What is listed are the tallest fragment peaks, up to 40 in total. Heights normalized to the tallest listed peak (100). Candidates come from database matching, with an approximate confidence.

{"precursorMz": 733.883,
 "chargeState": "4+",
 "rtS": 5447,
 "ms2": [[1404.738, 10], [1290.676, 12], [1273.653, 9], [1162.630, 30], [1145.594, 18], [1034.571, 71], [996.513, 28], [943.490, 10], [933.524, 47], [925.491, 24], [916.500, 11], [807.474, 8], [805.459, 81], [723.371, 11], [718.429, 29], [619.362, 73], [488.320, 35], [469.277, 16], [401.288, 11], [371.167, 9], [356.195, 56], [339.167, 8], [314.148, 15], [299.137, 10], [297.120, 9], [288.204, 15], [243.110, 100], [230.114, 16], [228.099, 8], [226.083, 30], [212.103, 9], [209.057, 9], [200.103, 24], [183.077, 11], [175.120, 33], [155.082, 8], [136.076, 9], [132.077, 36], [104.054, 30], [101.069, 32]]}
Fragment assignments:
M immonium	104.054
y1	175.120
internal AQ	200.103
internal TQ-H2O	212.103
b2-NH3	226.083
internal TQ	230.114
b2	243.110
y2	288.204
internal QAN	314.148
b3-NH3	339.167
b3	356.195
internal NQQ	371.167
y3	401.288
b4	469.277
y4	488.320
y5	619.362
y6	718.429
y7	805.459
y8-NH3	916.500
y8	933.524
b9	943.490
b10-H2O	996.513
y9	1034.571
y10-NH3	1145.594
y10	1162.630
y11-NH3	1273.653
y11	1290.676
y12	1404.738
Interpretation: NQILTQSGTAMLAQANQQTQSVMSLLR
Conf.: 0.99
Monoisotopic mass: 2931.4906 Da

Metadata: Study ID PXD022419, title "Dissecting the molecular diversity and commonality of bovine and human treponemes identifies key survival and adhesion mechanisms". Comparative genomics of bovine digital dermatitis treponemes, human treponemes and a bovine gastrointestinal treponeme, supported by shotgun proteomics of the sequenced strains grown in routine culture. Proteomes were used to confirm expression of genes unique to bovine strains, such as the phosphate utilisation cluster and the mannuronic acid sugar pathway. Conditions of this sample: organism: Treponema sp. T19; material: cell pellet. The digest was prepared with trypsin. The mass spectrometer used for acquisition was Q Exactive.